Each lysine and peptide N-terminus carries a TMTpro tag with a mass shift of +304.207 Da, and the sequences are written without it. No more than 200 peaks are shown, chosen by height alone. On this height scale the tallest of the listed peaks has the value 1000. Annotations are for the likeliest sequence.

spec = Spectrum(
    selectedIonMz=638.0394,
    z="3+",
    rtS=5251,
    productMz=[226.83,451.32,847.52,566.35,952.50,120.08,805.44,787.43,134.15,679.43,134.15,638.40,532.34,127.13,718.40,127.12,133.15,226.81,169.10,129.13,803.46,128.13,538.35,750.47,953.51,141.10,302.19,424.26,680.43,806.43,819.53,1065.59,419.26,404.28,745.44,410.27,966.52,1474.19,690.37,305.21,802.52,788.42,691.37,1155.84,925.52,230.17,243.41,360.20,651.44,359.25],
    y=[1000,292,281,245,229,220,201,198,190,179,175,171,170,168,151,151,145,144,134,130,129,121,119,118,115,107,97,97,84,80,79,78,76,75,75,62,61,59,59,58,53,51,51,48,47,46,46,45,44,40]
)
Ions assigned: y1 +K (451.32), y2 +S[+27.9949] (566.35), y3 +L (679.43), y4 +A (750.47), y5 +P (847.52), y5++ (424.26), b1 +N (419.26), b2 +I (532.34), b4 +AD (718.40), b5 +S (805.44), b6 +F (952.50), b7 +L (1065.59), b5-H2O (787.43), int. PA-CO (141.10), int. PA (169.10), F immonium (120.08), tag ion (305.21), reporter ion (127.12), reporter ion (127.13), reporter ion (128.13), reporter ion (129.13), reporter ion (133.15), reporter ion (134.15), reporter ion (134.15), y3 M+1 (680.43), b5-H2O M+1 (788.42), b6 M+1 (953.51)
Candidate: NIADSFLPALS[+27.9949]K
Reliability: very likely, 90%
Intensity explained: 61%; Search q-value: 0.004

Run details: The digest was prepared with trypsin. Instrument | Orbitrap Fusion Lumos.